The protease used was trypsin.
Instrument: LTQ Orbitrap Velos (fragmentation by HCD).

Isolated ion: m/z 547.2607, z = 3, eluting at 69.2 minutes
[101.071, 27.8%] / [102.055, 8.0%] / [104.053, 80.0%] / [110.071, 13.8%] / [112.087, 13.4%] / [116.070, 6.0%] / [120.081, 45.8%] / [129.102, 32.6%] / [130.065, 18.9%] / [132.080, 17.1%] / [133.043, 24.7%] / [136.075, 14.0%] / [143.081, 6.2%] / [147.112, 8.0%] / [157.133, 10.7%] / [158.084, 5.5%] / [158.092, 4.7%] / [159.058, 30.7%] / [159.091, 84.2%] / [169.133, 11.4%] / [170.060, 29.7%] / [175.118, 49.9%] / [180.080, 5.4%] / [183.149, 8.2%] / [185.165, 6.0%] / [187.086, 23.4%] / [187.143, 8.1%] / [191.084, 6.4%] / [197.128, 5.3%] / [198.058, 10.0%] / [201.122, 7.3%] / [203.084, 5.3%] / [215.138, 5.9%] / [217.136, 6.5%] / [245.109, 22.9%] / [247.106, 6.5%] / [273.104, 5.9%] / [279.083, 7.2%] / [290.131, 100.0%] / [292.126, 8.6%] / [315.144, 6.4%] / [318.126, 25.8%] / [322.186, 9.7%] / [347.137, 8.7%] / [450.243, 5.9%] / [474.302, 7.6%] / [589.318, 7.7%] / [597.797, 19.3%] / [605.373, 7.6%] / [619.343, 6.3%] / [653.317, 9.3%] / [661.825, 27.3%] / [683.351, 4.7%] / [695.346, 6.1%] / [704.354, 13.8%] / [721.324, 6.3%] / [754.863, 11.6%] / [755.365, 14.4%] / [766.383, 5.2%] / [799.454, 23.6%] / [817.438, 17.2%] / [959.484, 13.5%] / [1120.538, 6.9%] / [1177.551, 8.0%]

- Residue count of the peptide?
  Number of residues: 12.

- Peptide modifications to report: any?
  The answer is yes: carbamidomethylation on C6.

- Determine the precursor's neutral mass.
  1638.760 Da, i.e. (m/z − 1.00728) × 3.

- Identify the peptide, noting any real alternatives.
  MWQSMC[+57.0215]PLRQFR - 99%

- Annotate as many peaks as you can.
  175.118: y(1); 322.186: y(2); 450.243: y(3); 597.797: y(9)++; 661.825: y(10)++; 754.863: y(11)++; 318.126: b(2); 158.092: y(1)-NH3; 589.318: y(4)-NH3; 799.454: y(6)-NH3; 959.484: y(7)-NH3; 1177.551: y(9)-NH3; 653.317: y(10)-NH3++; 290.131: a(2); 315.144: int WQ; 347.137: int QSM; 101.071: Q immonium; 104.053: M immonium; 112.087: R-NH3 immonium; 120.081: F immonium; 133.043: C(cam) immonium; 159.091: W immonium; 755.365: y(11)++ 13C

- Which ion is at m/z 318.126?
  The ion at m/z 318.126 is b(2), corresponding to the first 2 residues (MW), charge 1+.